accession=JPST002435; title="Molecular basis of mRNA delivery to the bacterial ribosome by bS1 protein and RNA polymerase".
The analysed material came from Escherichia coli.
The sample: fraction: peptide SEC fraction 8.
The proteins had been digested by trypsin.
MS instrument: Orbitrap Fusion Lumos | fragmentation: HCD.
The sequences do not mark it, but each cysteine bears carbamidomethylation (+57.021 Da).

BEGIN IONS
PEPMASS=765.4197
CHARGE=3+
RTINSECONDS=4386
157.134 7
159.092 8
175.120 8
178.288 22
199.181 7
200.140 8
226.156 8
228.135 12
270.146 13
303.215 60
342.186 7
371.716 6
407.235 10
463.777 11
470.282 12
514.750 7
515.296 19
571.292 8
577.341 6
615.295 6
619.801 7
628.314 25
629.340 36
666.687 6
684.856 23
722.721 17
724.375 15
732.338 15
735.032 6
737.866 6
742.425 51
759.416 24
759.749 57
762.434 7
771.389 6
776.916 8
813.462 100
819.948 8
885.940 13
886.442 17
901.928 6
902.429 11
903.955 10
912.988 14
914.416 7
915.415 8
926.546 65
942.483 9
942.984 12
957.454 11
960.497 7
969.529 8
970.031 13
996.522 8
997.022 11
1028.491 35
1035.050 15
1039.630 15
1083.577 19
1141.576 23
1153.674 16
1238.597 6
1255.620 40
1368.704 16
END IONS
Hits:
1) KPMLWDADALNLLAINPDKR (high, 99%)
Modified residues: none
Protein: Bifunctional NAD(P)H-hydrate repair enzyme Nnr (nnr, P31806)
Observed mass: 2293.237 Da
Identified fragments: 813.462 y(7), 926.546 y(8), 303.215 y(2), 759.749 precursor-17(3+), 742.425 y(6), 1255.620 b(11), 629.340 y(5), 1028.491 b(9), 628.314 b(11)(2+), 759.416 precursor-18(3+), 1141.576 b(10), 684.856 b(12)(2+), 515.296 y(4), 1083.577 y(19)(2+), 722.721 y(19)(3+), 1153.674 y(10), 1368.704 b(12), 1039.630 y(9), 1035.050 y(18)(2+), 912.988 y(16)(2+), 970.031 y(17)(2+) isotope, 470.282 b(4), 228.135 int LN, 997.022 b(18)(2+) isotope, 957.454 b(8), 463.777 y(8)(2+), 407.235 y(7)(2+), 175.120 y(1), 226.156 b(2), 819.948 y(15)(2+), 159.092 imm W, 571.292 b(10)(2+), 996.522 b(18)(2+), 969.529 y(17)(2+), 200.140 int LN-28, 776.916 b(14)(2+), 619.801 b(11)-17(2+), 514.750 b(9)(2+), 762.434 y(14)(2+), 342.186 int PML, 371.716 y(6)(2+), 771.389 b(6), 1238.597 b(11)-17, 577.341 y(10)(2+)